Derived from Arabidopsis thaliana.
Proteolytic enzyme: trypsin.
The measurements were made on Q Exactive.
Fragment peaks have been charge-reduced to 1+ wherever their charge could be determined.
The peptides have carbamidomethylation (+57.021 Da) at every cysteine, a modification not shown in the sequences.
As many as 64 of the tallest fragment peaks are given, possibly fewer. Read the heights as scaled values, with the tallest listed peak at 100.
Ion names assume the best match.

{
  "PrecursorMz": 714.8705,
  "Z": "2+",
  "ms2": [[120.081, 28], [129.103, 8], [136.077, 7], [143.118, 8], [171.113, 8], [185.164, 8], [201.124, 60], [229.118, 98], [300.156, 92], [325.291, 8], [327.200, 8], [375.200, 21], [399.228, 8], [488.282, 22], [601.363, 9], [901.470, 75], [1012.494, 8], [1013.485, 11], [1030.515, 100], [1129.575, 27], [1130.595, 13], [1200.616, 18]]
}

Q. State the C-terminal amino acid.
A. Alanine, written A.

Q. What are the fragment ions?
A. y3 +REA (375.200), y4 +I (488.282), y5 +I (601.363), y8 +GNE (901.470), y9 +E (1030.515), y10 +V (1129.575), y11 +A (1200.616), b2 +DL (229.118), b3 +A (300.156), b4 +V (399.228), y9-H2O (1012.494), y9-NH3 (1013.485), a2 (201.124), internal AV-CO (143.118), internal AV (171.113)

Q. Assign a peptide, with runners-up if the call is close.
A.
1. DLAVEGNEIIREA: very strong, 99%

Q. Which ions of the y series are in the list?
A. y3, y4, y5, y8, y9, y10 and y11.

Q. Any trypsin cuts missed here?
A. missed=1; after R11.

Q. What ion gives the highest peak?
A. At m/z 1030.515 the ion is y9, which denotes the last 9 residues (EGNEIIREA), charge 1+.